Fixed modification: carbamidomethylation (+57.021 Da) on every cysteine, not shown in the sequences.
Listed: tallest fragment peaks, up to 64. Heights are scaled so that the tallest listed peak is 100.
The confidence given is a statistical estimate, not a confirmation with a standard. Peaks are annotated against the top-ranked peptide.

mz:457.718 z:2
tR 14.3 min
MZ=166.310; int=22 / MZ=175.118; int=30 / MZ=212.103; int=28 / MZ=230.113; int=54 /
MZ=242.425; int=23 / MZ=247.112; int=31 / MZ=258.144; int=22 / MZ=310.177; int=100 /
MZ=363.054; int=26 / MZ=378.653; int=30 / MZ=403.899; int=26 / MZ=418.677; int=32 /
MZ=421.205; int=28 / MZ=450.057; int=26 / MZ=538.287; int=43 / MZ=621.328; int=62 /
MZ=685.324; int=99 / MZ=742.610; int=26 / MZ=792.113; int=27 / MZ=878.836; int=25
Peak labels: 310.177 -> y2, 538.287 -> y4, 685.324 -> y5, 230.113 -> b2, 421.205 -> y3-H2O, 621.328 -> y5-CH4SO, 212.103 -> b2-H2O, 247.112 -> internal M(ox)V
Leading candidate: TQM(ox)VEYK
Confidence in the match: 99%
Elemental formula: C39H63N9O14S
Calculated mass: 913.4215 Da
Bonds covered: 3 of 6
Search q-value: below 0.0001
Protein match: Cytochrome b (petB, O66459)
Neutral mass: 913.421 Da

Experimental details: Origin (species): Aquifex aeolicus. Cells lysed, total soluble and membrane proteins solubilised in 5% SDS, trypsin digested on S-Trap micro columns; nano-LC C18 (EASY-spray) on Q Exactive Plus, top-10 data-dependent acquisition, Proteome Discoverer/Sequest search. Conditions of this sample: strain: VF5; material: cells; medium: SME mineral medium with thiosulfate under H2/CO2; time: late exponential phase; extract: total protein extract (5% SDS), S-Trap digestion. The protease here was trypsin. Peptide fragmentation: HCD.